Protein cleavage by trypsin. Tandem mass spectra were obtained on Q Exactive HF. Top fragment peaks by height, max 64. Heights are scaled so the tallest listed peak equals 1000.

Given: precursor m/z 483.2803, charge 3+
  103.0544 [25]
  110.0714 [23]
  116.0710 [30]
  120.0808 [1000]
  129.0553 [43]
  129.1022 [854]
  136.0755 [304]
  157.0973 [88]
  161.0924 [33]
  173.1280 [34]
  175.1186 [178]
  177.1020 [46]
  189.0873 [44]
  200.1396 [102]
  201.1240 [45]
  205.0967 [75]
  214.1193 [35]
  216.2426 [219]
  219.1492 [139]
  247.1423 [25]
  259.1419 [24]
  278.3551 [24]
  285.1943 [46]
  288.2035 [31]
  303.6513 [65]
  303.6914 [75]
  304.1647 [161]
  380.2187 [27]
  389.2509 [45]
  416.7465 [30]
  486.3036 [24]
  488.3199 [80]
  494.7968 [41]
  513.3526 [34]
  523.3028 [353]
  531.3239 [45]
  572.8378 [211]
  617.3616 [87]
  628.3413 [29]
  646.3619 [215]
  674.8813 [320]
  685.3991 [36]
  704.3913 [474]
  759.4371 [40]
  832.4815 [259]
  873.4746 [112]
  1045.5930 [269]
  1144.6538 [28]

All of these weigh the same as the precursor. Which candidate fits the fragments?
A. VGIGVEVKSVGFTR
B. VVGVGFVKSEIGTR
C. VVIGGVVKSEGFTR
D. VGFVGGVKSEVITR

D - VGFVGGVKSEVITR.

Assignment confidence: high, 99%
Labelled peaks: 120.08 (Imm-F), 129.10 (a_2), 157.10 (b_2), 175.12 (y_1), 177.10 (int. GF-28), 205.10 (int. GF), 214.12 (int. VGG), 219.15 (int. FV-28), 247.14 (int. FV), 259.14 (y_2-17), 304.16 (b_3), 389.25 (y_3), 416.75 (y_7^2+), 488.32 (y_4), 494.80 (y_9^2+), 523.30 (y_10^2+), 572.84 (y_11^2+), 617.36 (y_5), 646.36 (y_12^2+), 674.88 (y_13^2+), 704.39 (y_6), 832.48 (y_7), 1045.59 (y_10), 1144.65 (y_11)